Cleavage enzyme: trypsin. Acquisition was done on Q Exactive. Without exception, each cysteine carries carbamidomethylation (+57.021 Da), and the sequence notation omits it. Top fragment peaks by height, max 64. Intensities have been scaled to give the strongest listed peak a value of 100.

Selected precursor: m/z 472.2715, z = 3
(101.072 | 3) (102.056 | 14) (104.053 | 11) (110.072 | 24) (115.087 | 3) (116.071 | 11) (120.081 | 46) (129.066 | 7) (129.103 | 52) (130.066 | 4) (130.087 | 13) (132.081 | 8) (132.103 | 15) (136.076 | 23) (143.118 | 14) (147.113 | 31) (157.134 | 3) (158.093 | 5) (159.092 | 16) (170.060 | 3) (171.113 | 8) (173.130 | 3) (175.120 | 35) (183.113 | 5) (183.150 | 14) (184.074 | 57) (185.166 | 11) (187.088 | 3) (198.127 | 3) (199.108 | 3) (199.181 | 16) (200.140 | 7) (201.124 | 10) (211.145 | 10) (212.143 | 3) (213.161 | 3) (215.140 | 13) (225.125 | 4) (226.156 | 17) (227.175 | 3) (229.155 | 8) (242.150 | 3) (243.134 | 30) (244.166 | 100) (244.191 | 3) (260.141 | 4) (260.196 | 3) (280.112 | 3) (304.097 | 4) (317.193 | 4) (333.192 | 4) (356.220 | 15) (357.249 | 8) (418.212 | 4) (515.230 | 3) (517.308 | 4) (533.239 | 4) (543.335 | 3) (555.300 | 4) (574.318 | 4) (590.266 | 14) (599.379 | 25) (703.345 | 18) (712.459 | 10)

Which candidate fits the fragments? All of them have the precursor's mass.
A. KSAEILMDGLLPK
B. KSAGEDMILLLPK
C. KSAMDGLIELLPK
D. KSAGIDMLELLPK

Answer: C

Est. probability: 0.99
Peak identities: E immonium = 102.056, M immonium = 104.053, y1-H2O = 129.103, y1-NH3 = 130.087, y1 = 147.113, b2-NH3 = 199.108, y2-H2O = 226.156, y2 = 244.166, internal MDG = 304.097, internal LIE = 356.220, y3 = 357.249, b4 = 418.212, b5-H2O = 515.230, b5 = 533.239, b6 = 590.266, y5 = 599.379, b7 = 703.345, y6 = 712.459